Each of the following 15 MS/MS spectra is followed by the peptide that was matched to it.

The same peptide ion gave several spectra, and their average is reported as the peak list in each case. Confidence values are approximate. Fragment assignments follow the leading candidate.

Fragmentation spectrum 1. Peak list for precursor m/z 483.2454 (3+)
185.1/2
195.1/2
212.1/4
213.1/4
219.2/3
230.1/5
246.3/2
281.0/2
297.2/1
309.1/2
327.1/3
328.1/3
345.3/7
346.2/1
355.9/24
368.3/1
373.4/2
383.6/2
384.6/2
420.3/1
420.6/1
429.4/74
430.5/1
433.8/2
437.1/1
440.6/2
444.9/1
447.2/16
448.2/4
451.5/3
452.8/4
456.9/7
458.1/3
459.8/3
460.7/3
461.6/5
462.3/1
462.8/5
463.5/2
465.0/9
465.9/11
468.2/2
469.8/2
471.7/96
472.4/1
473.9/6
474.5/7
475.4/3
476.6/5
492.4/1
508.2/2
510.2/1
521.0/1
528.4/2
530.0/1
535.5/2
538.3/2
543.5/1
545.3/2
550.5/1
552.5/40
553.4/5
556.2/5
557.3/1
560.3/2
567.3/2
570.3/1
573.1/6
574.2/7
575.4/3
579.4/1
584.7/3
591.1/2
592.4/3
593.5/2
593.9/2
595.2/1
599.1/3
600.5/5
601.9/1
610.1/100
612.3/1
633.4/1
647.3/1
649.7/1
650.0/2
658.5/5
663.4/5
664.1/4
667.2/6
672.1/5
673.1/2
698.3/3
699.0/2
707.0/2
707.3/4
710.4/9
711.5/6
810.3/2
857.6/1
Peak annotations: 610.1 -> y(10)(2+); 429.4 -> y(7)(2+); 552.5 -> y(9)(2+) or b(9)(2+); 355.9 -> y(6)(2+); 710.4 -> y(6); 574.2 -> b(5)-NH3; 345.3 -> y(3); 230.1 -> b(2); 212.1 -> b(2)-H2O; 327.1 -> b(3)-H2O; 246.3 -> y(2)
Rank 1: DNDFVFHDLVVK
Probability correct: 0.99
Formula: C67H98N16O20; From protein: Vacuolar protein-sorting protein bro1 (bro1, O13783)

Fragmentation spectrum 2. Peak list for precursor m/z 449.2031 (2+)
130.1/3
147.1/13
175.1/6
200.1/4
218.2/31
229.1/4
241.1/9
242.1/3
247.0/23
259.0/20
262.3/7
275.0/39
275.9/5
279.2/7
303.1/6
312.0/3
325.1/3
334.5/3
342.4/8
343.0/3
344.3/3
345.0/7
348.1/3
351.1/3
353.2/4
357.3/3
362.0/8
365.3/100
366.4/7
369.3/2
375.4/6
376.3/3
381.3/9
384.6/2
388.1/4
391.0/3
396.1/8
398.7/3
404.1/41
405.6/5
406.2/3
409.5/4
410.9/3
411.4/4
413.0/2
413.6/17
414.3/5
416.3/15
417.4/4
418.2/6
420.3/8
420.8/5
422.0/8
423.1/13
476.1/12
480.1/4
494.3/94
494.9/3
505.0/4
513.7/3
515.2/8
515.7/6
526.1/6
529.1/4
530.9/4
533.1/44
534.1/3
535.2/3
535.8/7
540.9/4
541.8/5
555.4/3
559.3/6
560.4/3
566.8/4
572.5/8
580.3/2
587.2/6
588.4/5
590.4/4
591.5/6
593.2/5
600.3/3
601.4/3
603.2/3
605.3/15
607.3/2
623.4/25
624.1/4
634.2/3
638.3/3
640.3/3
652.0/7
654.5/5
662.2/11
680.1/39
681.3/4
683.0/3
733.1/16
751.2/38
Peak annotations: 365.3 -> y(3); 494.3 -> y(4); 533.1 -> b(4); 404.1 -> b(3); 275.0 -> b(2); 680.1 -> b(5); 751.2 -> b(6); 218.2 -> y(2); 623.4 -> y(5); 247.0 -> a(2); 605.3 -> y(5)-H2O; 147.1 -> y(1); 662.2 -> b(5)-H2O; 515.2 -> b(4)-H2O; 366.4 -> y(3) M+1; 534.1 -> b(4) M+1
Rank 1: E[-18.0106]YEEFAK
Probability correct: 0.98
Formula: C42H56N8O14; From protein: Heat shock protein 90 homolog (swo1, P41887)

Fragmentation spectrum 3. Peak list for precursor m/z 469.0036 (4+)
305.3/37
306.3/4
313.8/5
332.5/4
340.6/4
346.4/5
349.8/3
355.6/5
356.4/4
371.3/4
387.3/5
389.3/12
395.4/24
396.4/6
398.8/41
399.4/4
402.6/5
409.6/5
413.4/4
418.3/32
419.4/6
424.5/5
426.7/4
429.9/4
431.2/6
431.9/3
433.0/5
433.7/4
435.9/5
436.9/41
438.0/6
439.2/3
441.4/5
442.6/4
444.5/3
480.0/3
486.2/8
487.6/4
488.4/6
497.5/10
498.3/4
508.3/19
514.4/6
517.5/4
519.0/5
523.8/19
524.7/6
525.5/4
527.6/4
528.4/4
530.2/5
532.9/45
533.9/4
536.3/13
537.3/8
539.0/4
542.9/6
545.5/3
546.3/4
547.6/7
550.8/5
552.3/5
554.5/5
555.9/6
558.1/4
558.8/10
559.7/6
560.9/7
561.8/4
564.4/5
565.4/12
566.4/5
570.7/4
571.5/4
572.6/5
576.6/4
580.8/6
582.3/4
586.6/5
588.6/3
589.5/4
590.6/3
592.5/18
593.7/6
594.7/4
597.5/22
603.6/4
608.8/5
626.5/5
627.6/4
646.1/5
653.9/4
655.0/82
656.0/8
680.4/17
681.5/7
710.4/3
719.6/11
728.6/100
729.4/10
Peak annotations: 728.6 -> b(12)(2+); 655.0 -> b(11)(2+); 532.9 -> b(9)(2+); 436.9 -> b(11)(3+); 398.8 -> b(10)(3+); 305.3 -> y(3); 418.3 -> y(4); 597.5 -> b(10)(2+); 523.8 -> b(9)-H2O(2+) or b(13)(3+); 680.4 -> y(6); 389.3 -> b(3)-H2O or b(6)(2+); 565.4 -> y(5); 719.6 -> b(12)-H2O(2+); 497.5 -> b(8)(2+); 681.5 -> y(6) M+1; 419.4 -> y(4) M+1; 566.4 -> y(5) M+1
Rank 1: HLRRLTESAEDFLGTK
Probability correct: 0.99
Formula: C81H133N25O26; From protein: Heat shock protein 70 homolog C57A7.12 (SPAC57A7.12, P87142)

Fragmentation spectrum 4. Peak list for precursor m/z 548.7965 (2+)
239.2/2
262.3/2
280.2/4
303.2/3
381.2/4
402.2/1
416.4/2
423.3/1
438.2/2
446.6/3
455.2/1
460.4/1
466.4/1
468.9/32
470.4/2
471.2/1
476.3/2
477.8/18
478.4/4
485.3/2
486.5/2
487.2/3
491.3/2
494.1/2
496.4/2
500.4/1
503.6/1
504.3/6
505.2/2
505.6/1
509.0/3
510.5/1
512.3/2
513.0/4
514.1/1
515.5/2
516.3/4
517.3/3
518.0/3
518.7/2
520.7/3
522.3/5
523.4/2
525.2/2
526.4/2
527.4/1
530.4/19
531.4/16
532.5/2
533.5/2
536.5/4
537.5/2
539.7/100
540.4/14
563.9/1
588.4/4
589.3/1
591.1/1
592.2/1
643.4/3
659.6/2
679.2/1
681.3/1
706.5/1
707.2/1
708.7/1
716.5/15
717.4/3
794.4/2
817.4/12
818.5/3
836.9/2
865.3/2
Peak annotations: 539.7 -> prec-H2O(2+); 468.9 -> y(10)-H2O(2+); 477.8 -> y(10)(2+); 716.5 -> y(8); 817.4 -> y(9); 381.2 -> b(4); 280.2 -> b(3); 588.4 -> y(6); 818.5 -> y(9) M+1; 717.4 -> y(8) M+1; 487.2 -> y(5); 303.2 -> y(3); 794.4 -> b(9); 589.3 -> y(6) M+1
Rank 1: AAHTGATAIAGR
Probability correct: 0.99
Formula: C45H77N17O15

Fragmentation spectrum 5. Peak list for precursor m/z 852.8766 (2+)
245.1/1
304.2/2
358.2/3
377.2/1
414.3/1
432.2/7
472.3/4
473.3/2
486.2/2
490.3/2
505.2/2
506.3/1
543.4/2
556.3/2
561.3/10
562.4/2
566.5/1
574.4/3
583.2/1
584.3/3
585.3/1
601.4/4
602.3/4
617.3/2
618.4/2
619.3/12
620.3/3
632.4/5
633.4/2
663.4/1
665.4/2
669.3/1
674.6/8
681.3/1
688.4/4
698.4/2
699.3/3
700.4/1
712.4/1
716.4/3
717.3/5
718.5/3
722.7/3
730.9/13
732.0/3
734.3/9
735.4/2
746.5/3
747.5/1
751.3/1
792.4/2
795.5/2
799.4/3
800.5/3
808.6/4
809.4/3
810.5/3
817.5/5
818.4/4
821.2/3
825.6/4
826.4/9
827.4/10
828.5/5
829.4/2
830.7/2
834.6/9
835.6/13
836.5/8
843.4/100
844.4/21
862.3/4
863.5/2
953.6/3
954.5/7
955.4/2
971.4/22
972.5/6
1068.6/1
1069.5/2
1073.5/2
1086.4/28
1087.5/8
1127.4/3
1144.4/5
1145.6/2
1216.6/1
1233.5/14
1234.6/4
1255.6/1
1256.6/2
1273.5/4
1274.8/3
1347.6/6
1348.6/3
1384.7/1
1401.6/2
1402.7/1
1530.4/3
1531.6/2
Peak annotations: 843.4 -> y(7); 1086.4 -> y(9); 971.4 -> y(8); 844.4 -> y(7) M+1; 1233.5 -> y(10); 730.9 -> y(12)(2+); 619.3 -> b(5); 561.3 -> y(4); 826.4 -> y(7)-NH3; 734.3 -> b(6); 1087.5 -> y(9) M+1; 432.2 -> y(3); 954.5 -> y(8)-NH3; 972.5 -> y(8) M+1; 1347.6 -> y(11); 632.4 -> y(5); 1144.4 -> b(10); 717.3 -> b(6)-NH3; 1273.5 -> b(11); 1234.6 -> y(10) M+1; 862.3 -> b(7); 472.3 -> b(4); 602.3 -> b(5)-NH3; 601.4 -> b(5)-H2O; 620.3 -> b(5) M+1; 1127.4 -> b(10)-NH3; 716.4 -> b(6)-H2O; 1348.6 -> y(11) M+1; 358.2 -> b(3); 1401.6 -> b(12); 735.4 -> b(6) M+1; 1069.5 -> y(9)-NH3; 1145.6 -> b(10) M+1; 1256.6 -> b(11)-NH3; 304.2 -> y(2); 955.4 -> y(8)-NH3 M+1; 562.4 -> y(4) M+1; 1073.5 -> b(9); 633.4 -> y(5) M+1; 1402.7 -> b(12) M+1
Rank 1: DELNFDQPNAEQER
Probability correct: 0.99
Formula: C70H105N21O29; From protein: Chromodomain helicase hrp1 (hrp1, Q9US25)

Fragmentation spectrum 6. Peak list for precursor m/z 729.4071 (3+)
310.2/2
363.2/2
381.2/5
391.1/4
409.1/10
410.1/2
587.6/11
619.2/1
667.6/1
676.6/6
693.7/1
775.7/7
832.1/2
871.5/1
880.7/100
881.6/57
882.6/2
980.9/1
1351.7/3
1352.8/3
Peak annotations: 880.7 -> y(16)(2+); 587.6 -> y(16)(3+) or y(5); 409.1 -> b(4)-H2O; 775.7 -> y(14)(2+); 676.6 -> y(12)(2+); 1351.7 -> y(12); 1352.8 -> y(12) M+1; 310.2 -> b(3)-H2O; 363.2 -> y(6)(2+); 410.1 -> b(4)-H2O M+1
Rank 1: EPTVPLVVPTVNTDHLDVIK
Probability correct: 0.90
Formula: C99H164N24O31; From protein: Aspartate-semialdehyde dehydrogenase (hom2, P78780)

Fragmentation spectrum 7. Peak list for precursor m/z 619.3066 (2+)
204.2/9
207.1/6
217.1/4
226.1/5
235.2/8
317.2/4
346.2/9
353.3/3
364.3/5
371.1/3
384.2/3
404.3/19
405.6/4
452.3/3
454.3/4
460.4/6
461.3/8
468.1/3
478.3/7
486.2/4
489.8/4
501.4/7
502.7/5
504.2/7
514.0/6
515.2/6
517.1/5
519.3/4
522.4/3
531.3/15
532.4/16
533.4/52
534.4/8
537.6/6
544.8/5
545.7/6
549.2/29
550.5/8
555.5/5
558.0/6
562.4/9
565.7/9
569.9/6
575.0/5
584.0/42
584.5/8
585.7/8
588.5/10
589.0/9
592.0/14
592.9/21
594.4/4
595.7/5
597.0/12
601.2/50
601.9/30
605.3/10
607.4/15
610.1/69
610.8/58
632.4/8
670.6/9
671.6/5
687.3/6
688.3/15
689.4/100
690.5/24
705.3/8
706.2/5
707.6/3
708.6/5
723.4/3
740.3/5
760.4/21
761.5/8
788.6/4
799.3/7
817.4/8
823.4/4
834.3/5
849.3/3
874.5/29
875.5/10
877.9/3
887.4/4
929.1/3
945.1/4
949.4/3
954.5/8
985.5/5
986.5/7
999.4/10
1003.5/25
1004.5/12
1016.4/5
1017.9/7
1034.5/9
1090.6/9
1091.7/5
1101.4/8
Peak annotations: 689.4 -> y(7); 610.1 -> prec-H2O(2+); 533.4 -> y(5); 874.5 -> y(9); 549.2 -> b(5); 1003.5 -> y(10); 690.5 -> y(7) M+1; 760.4 -> y(8); 404.3 -> y(4); 688.3 -> b(7)-NH3; 531.3 -> b(5)-H2O; 1004.5 -> y(10) M+1; 875.5 -> y(9) M+1; 204.2 -> y(2); 1090.6 -> y(11); 1034.5 -> b(10); 346.2 -> b(3)-H2O; 632.4 -> y(6); 817.4 -> b(8)-NH3; 705.3 -> b(7); 761.5 -> y(8) M+1; 235.2 -> b(2); 534.4 -> y(5) M+1; 478.3 -> b(4); 986.5 -> y(10)-NH3; 687.3 -> b(7)-H2O; 207.1 -> a(2); 834.3 -> b(8); 364.3 -> b(3); 985.5 -> y(10)-H2O; 1016.4 -> b(10)-H2O; 1091.7 -> y(11) M+1; 217.1 -> b(2)-H2O; 317.2 -> y(3)
Rank 1: FSENAGVESIGK
Probability correct: 0.99
Formula: C53H84N14O20; From protein: Paired amphipathic helix protein pst1 (pst1, Q09750)

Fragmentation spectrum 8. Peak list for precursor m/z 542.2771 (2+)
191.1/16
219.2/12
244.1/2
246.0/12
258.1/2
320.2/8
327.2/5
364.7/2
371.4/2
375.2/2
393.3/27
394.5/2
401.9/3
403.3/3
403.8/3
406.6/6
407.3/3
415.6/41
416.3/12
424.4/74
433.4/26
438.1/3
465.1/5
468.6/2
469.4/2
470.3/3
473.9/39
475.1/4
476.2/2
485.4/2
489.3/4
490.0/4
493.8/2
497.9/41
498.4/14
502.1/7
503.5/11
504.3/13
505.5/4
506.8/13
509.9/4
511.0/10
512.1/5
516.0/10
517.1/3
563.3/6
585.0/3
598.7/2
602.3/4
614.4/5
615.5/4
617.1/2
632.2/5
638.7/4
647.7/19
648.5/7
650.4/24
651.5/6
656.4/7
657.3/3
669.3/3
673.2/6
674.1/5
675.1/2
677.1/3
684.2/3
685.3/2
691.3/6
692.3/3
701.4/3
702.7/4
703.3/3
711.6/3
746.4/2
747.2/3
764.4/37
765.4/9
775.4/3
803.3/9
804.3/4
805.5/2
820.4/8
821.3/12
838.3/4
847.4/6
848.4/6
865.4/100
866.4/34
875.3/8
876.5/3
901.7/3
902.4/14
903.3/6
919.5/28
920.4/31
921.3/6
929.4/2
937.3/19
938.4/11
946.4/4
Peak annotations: 865.4 -> y(7); 424.4 -> y(7)-H2O(2+); 497.9 -> y(8)-H2O(2+); 764.4 -> y(6); 866.4 -> y(7) M+1; 920.4 -> b(8)-NH3; 919.5 -> b(8)-H2O; 393.3 -> y(3); 433.4 -> y(7)(2+); 650.4 -> y(5); 937.3 -> b(8); 191.1 -> a(2); 506.8 -> y(8)(2+); 504.3 -> y(4)-NH3; 219.2 -> b(2); 821.3 -> b(7)-NH3; 938.4 -> b(8) M+1; 765.4 -> y(6) M+1; 320.2 -> b(3); 820.4 -> b(7)-H2O; 848.4 -> y(7)-NH3; 651.5 -> y(5) M+1; 847.4 -> y(7)-H2O; 921.3 -> b(8)-NH3 M+1; 691.3 -> b(6); 563.3 -> b(5); 838.3 -> b(7); 692.3 -> b(6) M+1; 746.4 -> y(6)-H2O; 375.2 -> y(3)-H2O
Rank 1: AFTNEQFVK
Probability correct: 0.99
Formula: C50H74N12O15; From protein: Aromatic amino acid aminotransferase C56E4.03 (SPAC56E4.03, O14192)

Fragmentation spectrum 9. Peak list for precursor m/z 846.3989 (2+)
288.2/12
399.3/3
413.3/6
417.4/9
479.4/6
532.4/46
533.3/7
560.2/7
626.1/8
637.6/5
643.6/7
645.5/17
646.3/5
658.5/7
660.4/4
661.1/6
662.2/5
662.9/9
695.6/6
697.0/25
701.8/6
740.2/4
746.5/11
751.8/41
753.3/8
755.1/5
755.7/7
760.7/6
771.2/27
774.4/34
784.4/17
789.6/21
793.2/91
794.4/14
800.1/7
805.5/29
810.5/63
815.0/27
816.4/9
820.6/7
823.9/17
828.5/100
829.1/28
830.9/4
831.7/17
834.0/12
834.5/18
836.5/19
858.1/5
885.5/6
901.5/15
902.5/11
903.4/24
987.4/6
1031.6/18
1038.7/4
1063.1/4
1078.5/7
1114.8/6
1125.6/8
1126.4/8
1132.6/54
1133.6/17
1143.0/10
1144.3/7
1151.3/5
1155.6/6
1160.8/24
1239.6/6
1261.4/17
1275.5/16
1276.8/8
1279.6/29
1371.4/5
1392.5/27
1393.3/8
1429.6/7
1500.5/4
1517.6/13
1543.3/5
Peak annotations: 1132.6 -> y(9); 532.4 -> y(4); 774.4 -> y(6); 1279.6 -> y(10); 1392.5 -> y(11); 697.0 -> y(11)(2+); 903.4 -> y(7); 1160.8 -> b(10); 789.6 -> b(7); 1031.6 -> y(8); 645.5 -> y(5); 1133.6 -> y(9) M+1; 1275.5 -> b(11); 901.5 -> b(8)-NH3; 1517.6 -> b(13); 288.2 -> y(2); 902.5 -> b(8)-NH3 M+1; 417.4 -> y(3); 1393.3 -> y(11) M+1; 560.2 -> b(5); 533.3 -> y(4) M+1; 885.5 -> y(7)-H2O; 413.3 -> b(4); 399.3 -> y(3)-H2O
Rank 1: GNQLM[+15.9949]TQEEIDELR
Probability correct: 0.99
Formula: C68H114N20O28S; From protein: tRNA (adenine(58)-N(1))-methyltransferase non-catalytic subunit trm6 (gcd10, Q9HGL4)

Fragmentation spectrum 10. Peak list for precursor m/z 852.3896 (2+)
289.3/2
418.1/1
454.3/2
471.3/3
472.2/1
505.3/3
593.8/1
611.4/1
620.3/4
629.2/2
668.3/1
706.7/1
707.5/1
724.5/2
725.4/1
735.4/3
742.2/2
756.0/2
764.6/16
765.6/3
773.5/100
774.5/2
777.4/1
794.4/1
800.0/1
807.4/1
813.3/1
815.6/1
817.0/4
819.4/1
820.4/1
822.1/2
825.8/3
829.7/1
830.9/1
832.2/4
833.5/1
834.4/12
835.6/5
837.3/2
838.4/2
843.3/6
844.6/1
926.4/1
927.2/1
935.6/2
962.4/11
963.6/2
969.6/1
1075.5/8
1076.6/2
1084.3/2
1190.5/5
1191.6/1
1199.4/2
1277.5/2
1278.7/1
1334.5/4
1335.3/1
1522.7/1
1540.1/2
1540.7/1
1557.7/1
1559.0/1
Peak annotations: 773.5 -> y(15)(2+); 764.6 -> y(15)-H2O(2+); 962.4 -> y(9); 1075.5 -> y(10); 843.3 -> prec-H2O(2+); 1190.5 -> y(11); 832.2 -> y(8)-NH3; 620.3 -> y(6); 1334.5 -> y(13); 817.0 -> y(16)(2+); 735.4 -> y(7); 505.3 -> y(5); 963.6 -> y(9) M+1; 837.3 -> b(9)-H2O; 1076.6 -> y(10) M+1; 1191.6 -> y(11) M+1; 1335.3 -> y(13) M+1
Rank 1: ASPNGSDLLNDDSEAAK
Probability correct: 0.99
Formula: C68H110N20O31; From protein: Transcription elongation factor spt5 (spt5, O13936)

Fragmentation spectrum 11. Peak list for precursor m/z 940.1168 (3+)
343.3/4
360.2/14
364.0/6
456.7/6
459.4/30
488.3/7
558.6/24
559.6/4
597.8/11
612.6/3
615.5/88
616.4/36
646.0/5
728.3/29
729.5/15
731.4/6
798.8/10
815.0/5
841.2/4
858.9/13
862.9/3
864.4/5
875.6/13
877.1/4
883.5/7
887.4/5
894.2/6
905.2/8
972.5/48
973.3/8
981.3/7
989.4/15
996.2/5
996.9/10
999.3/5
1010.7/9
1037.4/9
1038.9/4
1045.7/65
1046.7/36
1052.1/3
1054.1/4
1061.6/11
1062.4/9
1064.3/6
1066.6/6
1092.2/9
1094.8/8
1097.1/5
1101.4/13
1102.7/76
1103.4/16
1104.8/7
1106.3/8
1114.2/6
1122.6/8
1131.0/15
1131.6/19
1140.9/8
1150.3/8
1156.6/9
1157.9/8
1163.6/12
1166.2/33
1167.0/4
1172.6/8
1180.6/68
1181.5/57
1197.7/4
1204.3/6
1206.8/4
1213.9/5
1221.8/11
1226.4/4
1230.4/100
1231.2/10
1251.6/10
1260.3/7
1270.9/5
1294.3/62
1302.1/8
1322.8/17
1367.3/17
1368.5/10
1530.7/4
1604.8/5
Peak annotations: 1230.4 -> b(21)(2+); 615.5 -> y(6); 1102.7 -> b(18)(2+); 1180.6 -> b(20)(2+); 1045.7 -> b(17)(2+); 1294.3 -> b(22)(2+); 972.5 -> b(16)(2+); 616.4 -> y(6) M+1; 1166.2 -> y(20)(2+); 459.4 -> y(4); 728.3 -> y(7); 558.6 -> y(5); 1322.8 -> b(23)(2+); 1131.0 -> b(19)(2+); 360.2 -> y(3); 875.6 -> y(8); 1061.6 -> y(10); 1062.4 -> y(10) M+1; 488.3 -> b(4); 559.6 -> y(5) M+1; 343.3 -> y(3)-NH3
Rank 1: IINFPEDDPYYNEFDAFLGVVQGR
Probability correct: 0.90
Formula: C131H184N30O40; From protein: Uncharacterized protein C12C2.04 (SPBC12C2.04, Q09745)

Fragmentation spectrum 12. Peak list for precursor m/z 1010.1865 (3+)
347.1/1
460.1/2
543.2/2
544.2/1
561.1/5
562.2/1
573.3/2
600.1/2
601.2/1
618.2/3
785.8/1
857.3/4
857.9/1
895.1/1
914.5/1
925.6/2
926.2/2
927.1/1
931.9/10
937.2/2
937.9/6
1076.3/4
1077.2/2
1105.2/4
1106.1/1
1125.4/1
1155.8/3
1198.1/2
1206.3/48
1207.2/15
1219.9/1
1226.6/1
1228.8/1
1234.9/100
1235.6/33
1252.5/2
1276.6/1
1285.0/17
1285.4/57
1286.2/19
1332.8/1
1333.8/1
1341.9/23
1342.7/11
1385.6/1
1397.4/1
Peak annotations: 1234.9 -> y(22)(2+); 1285.4 -> y(23)(2+); 1206.3 -> y(21)(2+); 1341.9 -> y(24)(2+); 931.9 -> y(25)-NH3(3+) or y(25)-H2O(3+); 561.1 -> b(5); 857.3 -> y(23)(3+); 1076.3 -> y(19)(2+); 618.2 -> b(6); 600.1 -> b(6)-H2O; 601.2 -> b(6)-H2O M+1; 562.2 -> b(5) M+1
Rank 1: AFQITGPYNMQIILAQNPDKPDTPDLK
Probability correct: 0.90
Formula: C136H214N34O42S; From protein: Carbamoyl phosphate synthase arginine-specific large chain, mitochondrial (arg4, O94313)

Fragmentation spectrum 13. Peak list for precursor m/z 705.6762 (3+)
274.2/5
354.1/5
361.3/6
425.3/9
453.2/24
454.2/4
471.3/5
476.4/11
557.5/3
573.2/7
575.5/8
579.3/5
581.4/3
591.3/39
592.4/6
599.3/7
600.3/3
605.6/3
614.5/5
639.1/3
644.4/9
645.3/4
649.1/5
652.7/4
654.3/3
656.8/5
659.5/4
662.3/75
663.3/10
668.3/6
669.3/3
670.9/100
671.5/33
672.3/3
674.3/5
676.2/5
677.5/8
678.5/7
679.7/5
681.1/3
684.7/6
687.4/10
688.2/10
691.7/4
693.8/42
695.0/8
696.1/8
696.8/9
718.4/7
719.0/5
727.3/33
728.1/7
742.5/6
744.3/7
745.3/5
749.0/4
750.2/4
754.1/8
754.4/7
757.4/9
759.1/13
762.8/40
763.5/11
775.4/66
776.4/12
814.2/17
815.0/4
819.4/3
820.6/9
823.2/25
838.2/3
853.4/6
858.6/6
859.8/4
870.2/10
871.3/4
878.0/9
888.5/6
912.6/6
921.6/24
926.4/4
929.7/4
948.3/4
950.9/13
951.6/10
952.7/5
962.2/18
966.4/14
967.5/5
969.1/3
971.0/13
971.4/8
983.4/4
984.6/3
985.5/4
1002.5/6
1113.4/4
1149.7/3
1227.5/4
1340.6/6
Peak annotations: 670.9 -> b(11)(2+); 662.3 -> y(6); 775.4 -> y(7); 762.8 -> b(13)(2+); 591.3 -> y(5); 727.3 -> b(12)(2+); 823.2 -> y(14)(2+); 453.2 -> b(4)-H2O; 921.6 -> b(16)(2+); 962.2 -> b(17)-H2O(2+); 966.4 -> b(8); 759.1 -> y(13)(2+); 971.0 -> b(17)(2+); 776.4 -> y(7) M+1; 476.4 -> y(4); 663.3 -> y(6) M+1; 820.6 -> b(14)(2+); 757.4 -> y(7)-H2O; 644.4 -> y(6)-H2O; 878.0 -> b(15)(2+); 677.5 -> y(12)(2+); 754.1 -> b(13)-H2O(2+); 575.5 -> y(10)(2+); 599.3 -> b(5); 744.3 -> b(6)-H2O; 361.3 -> y(3); 888.5 -> y(8); 592.4 -> y(5) M+1; 1002.5 -> y(9); 1340.6 -> b(11); 967.5 -> b(8) M+1; 471.3 -> b(4); 274.2 -> y(2); 1227.5 -> b(10); 819.4 -> b(7); 600.3 -> b(5) M+1; 1149.7 -> y(10)
Rank 1: EQNVQYGFFNILADDSVR
Probability correct: 0.99
Formula: C94H139N25O31; From protein: Monothiol glutaredoxin-4 (grx4, O74790)

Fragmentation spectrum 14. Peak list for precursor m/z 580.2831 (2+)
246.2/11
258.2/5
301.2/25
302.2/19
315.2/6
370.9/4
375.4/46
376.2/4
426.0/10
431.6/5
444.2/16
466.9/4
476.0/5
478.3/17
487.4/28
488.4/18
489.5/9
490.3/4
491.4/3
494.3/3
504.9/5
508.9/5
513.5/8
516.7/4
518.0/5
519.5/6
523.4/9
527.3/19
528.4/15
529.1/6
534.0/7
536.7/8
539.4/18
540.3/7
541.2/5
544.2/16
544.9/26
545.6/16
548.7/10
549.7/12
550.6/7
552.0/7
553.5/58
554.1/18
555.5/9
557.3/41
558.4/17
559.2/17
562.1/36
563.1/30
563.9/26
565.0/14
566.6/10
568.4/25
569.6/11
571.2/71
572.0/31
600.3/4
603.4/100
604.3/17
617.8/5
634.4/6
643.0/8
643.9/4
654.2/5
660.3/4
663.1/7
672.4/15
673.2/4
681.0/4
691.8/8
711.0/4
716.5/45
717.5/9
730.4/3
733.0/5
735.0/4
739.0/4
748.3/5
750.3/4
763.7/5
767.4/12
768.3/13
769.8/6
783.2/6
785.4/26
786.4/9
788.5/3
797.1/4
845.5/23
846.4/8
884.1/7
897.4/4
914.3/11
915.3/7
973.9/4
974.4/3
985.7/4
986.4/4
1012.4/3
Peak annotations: 603.4 -> y(5); 571.2 -> prec-H2O(2+); 375.4 -> y(3); 716.5 -> y(6); 557.3 -> b(5); 487.4 -> y(8)(2+); 544.9 -> y(9)(2+); 785.4 -> b(7); 845.5 -> y(7); 488.4 -> y(4); 539.4 -> b(5)-H2O; 558.4 -> b(5) M+1; 604.3 -> y(5) M+1; 444.2 -> b(4); 672.4 -> b(6); 767.4 -> b(7)-H2O; 246.2 -> y(2); 717.5 -> y(6) M+1; 786.4 -> b(7) M+1; 846.4 -> y(7) M+1; 315.2 -> b(3); 376.2 -> y(3) M+1; 897.4 -> b(8)-NH3
Rank 1: ADQEIDIEAR
Probability correct: 0.99
Formula: C47H78N14O20; From protein: Serine/threonine-protein phosphatase 2B catalytic subunit (ppb1, Q12705)

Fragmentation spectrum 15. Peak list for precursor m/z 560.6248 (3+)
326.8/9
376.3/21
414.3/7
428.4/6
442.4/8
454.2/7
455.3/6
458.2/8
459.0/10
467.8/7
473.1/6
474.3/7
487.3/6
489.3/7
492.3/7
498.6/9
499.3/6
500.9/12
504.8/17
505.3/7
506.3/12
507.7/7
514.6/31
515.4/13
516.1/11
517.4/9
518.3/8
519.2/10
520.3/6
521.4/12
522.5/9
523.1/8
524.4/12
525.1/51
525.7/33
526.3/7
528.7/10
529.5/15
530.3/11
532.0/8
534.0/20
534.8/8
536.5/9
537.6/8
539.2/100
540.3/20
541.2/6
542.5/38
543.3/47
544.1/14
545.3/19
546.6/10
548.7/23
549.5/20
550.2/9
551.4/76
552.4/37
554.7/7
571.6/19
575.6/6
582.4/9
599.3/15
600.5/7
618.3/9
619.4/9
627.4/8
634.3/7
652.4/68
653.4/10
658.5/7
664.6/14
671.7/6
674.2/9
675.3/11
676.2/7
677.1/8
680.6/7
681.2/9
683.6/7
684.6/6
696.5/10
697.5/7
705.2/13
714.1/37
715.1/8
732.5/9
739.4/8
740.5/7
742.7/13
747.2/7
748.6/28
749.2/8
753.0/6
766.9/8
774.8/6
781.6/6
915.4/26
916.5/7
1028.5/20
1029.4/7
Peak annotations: 539.2 -> y(4); 652.4 -> y(5); 542.5 -> b(5); 514.6 -> b(10)(2+); 748.6 -> y(13)(2+); 915.4 -> b(9); 376.3 -> y(3); 1028.5 -> b(10); 540.3 -> y(4) M+1; 571.6 -> b(11)(2+); 653.4 -> y(5) M+1; 696.5 -> b(13)(2+); 326.8 -> y(5)(2+); 458.2 -> b(9)(2+); 627.4 -> y(11)(2+); 634.3 -> y(5)-H2O; 916.5 -> b(9) M+1; 1029.4 -> b(10) M+1
Rank 1: AIELDSTNAILYSNR
Probability correct: 0.99
Formula: C72H118N20O26; From protein: Serine/threonine-protein phosphatase T (ppt1, O43049)

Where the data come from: Source organism: Schizosaccharomyces pombe. Acquired with CID fragmentation. The fragment scans are low resolution (about ±0.5 m/z).